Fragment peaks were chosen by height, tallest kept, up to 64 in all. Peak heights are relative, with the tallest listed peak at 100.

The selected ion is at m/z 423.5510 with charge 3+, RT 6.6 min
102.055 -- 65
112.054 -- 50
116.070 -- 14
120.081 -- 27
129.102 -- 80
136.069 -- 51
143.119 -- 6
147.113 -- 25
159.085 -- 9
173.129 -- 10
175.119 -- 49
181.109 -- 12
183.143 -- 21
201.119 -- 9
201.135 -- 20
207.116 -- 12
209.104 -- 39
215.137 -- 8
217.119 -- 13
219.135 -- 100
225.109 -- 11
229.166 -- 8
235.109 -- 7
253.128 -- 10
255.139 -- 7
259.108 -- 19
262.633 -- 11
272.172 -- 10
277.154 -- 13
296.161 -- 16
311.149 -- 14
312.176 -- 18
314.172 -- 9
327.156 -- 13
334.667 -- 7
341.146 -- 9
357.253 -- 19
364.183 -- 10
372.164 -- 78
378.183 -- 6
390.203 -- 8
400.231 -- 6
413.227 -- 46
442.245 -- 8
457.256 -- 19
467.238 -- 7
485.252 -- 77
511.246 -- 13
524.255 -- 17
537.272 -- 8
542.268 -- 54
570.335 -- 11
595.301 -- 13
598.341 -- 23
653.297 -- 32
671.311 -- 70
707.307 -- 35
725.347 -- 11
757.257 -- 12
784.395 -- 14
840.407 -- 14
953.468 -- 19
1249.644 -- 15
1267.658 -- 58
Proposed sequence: HAYLLEETHR
Match confidence: 0.99
Mods: none; Formula: C56H85N17O17; Calculated monoisotopic mass: 1267.6309 Da; Error: +0.2 ppm; Share of listed intensity explained: 44%; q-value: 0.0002; Neutral mass: 1267.631 Da; Order not fixed by the main ion series: H1-A2
Assignments: 175.12 y1, 312.18 y2, 413.23 y3, 207.12 y3^2+, 542.27 y4, 671.31 y5, 784.40 y6, 209.10 b2, 372.16 b3, 485.25 b4, 598.34 b5, 524.26 y4-H2O, 262.63 y4-H2O^2+, 653.30 y5-H2O, 327.16 y5-H2O^2+, 467.24 b4-H2O, 181.11 a2, 457.26 a4, 102.06 imm(E)

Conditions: Proteolysis was carried out with trypsin.